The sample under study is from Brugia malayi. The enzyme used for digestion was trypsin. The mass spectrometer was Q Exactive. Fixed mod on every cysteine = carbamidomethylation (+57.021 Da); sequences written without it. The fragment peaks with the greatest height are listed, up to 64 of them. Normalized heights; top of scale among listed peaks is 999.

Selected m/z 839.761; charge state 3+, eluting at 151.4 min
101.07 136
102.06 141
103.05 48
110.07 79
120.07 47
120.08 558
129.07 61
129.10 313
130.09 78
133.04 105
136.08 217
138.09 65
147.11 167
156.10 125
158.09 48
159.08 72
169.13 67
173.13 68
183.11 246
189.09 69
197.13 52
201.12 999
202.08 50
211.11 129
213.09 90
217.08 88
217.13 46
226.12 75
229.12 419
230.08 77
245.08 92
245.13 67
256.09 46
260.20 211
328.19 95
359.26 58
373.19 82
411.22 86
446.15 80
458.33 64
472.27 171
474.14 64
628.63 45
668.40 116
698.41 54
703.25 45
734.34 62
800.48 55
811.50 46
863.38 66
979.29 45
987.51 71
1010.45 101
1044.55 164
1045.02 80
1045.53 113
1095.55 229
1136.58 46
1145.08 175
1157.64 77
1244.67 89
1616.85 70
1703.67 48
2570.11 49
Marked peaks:
y1: 147.11
y2: 260.20
y3: 359.26
y4: 458.33
y7: 800.48
y9: 1044.55
y10: 1157.64
y11: 1244.67
y14: 1616.85
y17^2: 987.51
y18^2: 1045.02
y19^2: 1095.55
y20^2: 1145.08
b2: 229.12
b3: 328.19
y1-18: 129.10
y1-17: 130.09
b2-18: 211.11
b4-18: 411.22
a1: 102.06
a2: 201.12
int. TD-28: 189.09
int. DN-28: 202.08
int. TD: 217.08
int. PF-28: 217.13
int. DN: 230.08
int. DE: 245.08
int. PF: 245.13
int. PFQ: 373.19
int. TDND: 446.15
int. DEND: 474.14
Imm-Q: 101.07
Imm-F: 120.08
y18^2 iso1: 1045.53
Potential peptides:
* EVVTDNDKPFQSLDENDIVVLK: 0.99
Monoisotopic mass: 2516.2646 Da; Backbone bonds with an ion: 13 of 21; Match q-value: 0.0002; Source protein: 26S proteasome regulatory subunit 7 (bma-rpt-1, A0A1U7F1I5); Residues: 15-36; Measured neutral mass: 2516.261 Da; Order taken from the database: E1-V2, N6-K8, P9-Q11, D14-E15, N16-I18